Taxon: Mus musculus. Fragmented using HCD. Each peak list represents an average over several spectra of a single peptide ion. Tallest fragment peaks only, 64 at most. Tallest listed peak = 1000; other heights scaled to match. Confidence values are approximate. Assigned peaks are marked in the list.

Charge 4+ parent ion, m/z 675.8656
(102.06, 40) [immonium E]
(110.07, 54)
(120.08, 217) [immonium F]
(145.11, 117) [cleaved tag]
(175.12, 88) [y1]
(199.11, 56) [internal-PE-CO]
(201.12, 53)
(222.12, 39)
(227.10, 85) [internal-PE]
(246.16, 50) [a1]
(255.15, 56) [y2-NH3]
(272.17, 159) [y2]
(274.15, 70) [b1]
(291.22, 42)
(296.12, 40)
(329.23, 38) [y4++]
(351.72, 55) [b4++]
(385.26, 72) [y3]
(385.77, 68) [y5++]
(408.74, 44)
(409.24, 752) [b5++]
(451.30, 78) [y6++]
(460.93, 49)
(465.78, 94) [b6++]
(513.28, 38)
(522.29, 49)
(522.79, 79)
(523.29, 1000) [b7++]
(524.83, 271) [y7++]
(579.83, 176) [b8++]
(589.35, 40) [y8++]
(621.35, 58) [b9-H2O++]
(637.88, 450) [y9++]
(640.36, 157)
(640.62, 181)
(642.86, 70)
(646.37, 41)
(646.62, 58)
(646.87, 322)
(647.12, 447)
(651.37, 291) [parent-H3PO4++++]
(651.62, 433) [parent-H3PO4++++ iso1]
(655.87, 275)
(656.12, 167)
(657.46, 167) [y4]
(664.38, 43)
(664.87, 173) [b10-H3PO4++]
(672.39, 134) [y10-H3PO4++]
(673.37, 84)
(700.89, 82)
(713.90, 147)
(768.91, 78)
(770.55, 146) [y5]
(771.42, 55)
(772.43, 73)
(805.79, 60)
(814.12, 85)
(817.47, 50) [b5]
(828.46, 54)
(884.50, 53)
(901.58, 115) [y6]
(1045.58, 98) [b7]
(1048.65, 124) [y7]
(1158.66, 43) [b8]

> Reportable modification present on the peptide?
Yes, the peptide is modified: an iTRAQ 4-plex tag on the N-terminus, an iTRAQ 4-plex tag on K4, phosphorylation on S10 and an iTRAQ 4-plex tag on K16.

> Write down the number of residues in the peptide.
Residue count: 19.

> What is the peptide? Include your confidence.
[iTRAQ4plex]-EGVK[iTRAQ4plex]DIDITS[Phospho]PEFMIK[iTRAQ4plex]IPR - probable, 95%

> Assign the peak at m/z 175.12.
m/z: 175.12 | Ion: y1 | Description: the last residue (R), charge 1+

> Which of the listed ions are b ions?
b1, b4, b5, b6, b7 and b8.

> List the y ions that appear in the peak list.
y1, y2, y3, y4, y5, y6, y7, y8 and y9.